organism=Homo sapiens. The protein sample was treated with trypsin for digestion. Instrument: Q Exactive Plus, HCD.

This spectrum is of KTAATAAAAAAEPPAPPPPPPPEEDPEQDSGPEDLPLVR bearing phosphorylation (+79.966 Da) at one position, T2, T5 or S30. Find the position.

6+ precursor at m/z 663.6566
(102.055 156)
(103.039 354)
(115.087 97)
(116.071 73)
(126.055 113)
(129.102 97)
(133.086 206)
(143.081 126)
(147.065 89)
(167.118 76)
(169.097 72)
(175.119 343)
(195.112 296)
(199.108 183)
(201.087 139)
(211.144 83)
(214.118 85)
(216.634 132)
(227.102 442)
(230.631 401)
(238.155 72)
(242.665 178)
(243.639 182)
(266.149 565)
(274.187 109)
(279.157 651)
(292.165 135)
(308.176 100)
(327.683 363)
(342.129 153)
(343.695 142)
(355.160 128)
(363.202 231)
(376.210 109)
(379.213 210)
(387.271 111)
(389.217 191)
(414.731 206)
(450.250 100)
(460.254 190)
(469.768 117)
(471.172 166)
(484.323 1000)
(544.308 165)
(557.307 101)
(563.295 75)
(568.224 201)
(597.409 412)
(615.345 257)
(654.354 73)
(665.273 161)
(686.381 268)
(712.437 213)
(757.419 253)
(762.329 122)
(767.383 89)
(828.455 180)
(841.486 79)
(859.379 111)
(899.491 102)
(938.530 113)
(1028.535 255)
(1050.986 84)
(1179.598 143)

With the modification at S30, the peptide reads KTAATAAAAAAEPPAPPPPPPPEEDPEQDS[Phospho]GPEDLPLVR. A modification at S30 accounts for b7 at 615.345, b8 at 686.381 and b12 at 1028.535, whereas one at T5 does not. The signal assigned to b7 at 615.345, b8 at 686.381 and b12 at 1028.535 is compatible with S30 and not with T2.

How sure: 0.99
Annotated peaks:
484.323	y4
266.149	internal-PPA
227.102	internal-EP
597.409	y5
175.119	y1
195.112	internal-PP
686.381	b8
615.345	b7
1028.535	b12
757.419	b9
363.202	internal-PPAP
712.437	y6
379.213	b9²⁺
414.731	b10²⁺
568.224	internal-PPEED
389.217	internal-PPPP
460.254	internal-PPAPP
199.108	internal-EP-CO
828.455	b10
242.665	y4²⁺
471.172	internal-PEED
544.308	b6
665.273	internal-PPPEED
102.055	imm E
342.129	internal-EDP
1179.598	y11-H3PO4
343.695	b8²⁺
201.087	internal-AE
292.165	internal-PPP
355.160	internal-PEQ
143.081	internal-AA
469.768	y8²⁺
938.530	y8
387.271	y3
274.187	y2
899.491	b11
557.307	internal-PPAPPP
308.176	b7²⁺
450.250	b11²⁺
115.087	internal-AA-CO
767.383	y14-H3PO4²⁺
214.118	internal-AAA
1050.986	y19-H3PO4²⁺
211.144	internal-LP
167.118	internal-PP-CO
563.295	b13²⁺
169.097	internal-PA